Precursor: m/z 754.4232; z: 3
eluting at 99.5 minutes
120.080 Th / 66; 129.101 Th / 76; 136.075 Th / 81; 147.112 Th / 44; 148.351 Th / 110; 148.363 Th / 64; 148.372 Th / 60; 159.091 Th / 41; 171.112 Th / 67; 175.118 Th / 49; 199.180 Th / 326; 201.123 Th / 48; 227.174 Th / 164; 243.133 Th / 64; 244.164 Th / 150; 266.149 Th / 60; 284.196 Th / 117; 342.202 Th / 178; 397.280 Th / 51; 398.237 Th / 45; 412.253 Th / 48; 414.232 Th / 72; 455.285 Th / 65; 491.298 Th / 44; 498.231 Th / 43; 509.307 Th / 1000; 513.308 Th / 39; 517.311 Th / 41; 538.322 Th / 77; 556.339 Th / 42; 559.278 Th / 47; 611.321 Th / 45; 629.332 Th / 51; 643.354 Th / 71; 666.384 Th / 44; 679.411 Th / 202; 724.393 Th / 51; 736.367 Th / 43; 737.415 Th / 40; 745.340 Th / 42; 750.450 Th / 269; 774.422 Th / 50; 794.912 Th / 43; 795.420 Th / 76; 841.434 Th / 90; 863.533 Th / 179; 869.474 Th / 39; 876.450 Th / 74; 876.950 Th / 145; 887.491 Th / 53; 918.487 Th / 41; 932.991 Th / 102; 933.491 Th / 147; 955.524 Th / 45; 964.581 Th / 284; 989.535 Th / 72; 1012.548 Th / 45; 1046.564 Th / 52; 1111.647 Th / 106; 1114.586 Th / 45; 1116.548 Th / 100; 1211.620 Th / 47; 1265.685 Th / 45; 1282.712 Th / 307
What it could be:
  VAIIIYTLYGHVAATAEAEKK 90%
PTMs: none
Calculated monoisotopic mass: 2260.2467 Da
Precursor mass error: +0.5 ppm
Intensity explained: 18%
Backbone bonds with an ion: 7 of 20
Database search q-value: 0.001
Order not shown by the fragments: V1-A2, T7-V12, A13-K20
Fragment annotation: y1+ +K (147.11); y9+ (918.49); y15++ (794.91); y16++ +Y (876.45); y17++ +I (932.99); y18++ +I (989.54); b2+ +VA (171.11); b3+ +I (284.20); b4+ +I (397.28); y1-H2O+ (129.10); Y immonium (136.08); y15++ isotope (795.42); y16++ isotope (876.95); y17++ isotope (933.49)

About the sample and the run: Conditions of this sample: organism: Saccharomyces cerevisiae. Digestion protease: trypsin. Note that fragmentation was by HCD.